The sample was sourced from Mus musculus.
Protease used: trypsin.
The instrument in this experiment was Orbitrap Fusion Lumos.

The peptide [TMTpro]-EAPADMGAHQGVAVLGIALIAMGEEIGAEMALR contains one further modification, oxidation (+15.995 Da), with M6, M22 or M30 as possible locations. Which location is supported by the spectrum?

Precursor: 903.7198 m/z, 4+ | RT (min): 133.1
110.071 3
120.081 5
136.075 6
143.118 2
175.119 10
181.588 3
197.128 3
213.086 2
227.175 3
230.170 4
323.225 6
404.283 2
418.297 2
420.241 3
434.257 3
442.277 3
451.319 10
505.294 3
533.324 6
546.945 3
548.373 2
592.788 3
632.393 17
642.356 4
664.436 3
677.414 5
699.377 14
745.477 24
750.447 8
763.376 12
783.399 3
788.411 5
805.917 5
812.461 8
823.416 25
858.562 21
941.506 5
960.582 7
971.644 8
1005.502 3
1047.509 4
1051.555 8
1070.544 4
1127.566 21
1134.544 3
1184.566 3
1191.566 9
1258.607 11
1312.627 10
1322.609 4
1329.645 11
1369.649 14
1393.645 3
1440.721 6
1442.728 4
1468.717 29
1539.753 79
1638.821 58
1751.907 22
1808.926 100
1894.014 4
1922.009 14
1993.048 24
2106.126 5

Site = M30; peptide = [TMTpro]-EAPADMGAHQGVAVLGIALIAMGEEIGAEM[Oxidation]ALR. Looking at y7 at 763.376, y9 at 1005.502 and y11 at 1191.566, the match is with M30, not with M22. On the basis of b13 at 1539.753, b14 at 1638.821 and b16 at 1808.926, the site that fits is M30, not M6.

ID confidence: secure
What each peak is: {"y1": 175.119, "y7": 763.376, "y9": 1005.502, "y10": 1134.544, "y11": 1191.566, "y12": 1322.609, "y13": 1393.645, "b1": 434.257, "b2": 505.294, "b5": 788.411, "b8": 1047.509, "b9": 1184.566, "b9 2+": 592.788, "b10": 1312.627, "b11": 1369.649, "b12": 1468.717, "b13": 1539.753, "b14": 1638.821, "b15": 1751.907, "b16": 1808.926, "b17": 1922.009, "b18": 1993.048, "b19": 2106.126, "y4-CH4SO": 442.277, "y6-CH4SO": 642.356, "y7-CH4SO": 699.377, "y8-CH4SO": 812.461, "y9-CH4SO": 941.506, "y10-CH4SO": 1070.544, "y11-CH4SO": 1127.566, "y12-CH4SO": 1258.607, "y13-CH4SO": 1329.645, "y14-CH4SO": 1442.728, "a12": 1440.721, "a17": 1894.014, "int LI": 227.175, "immonium H": 110.071}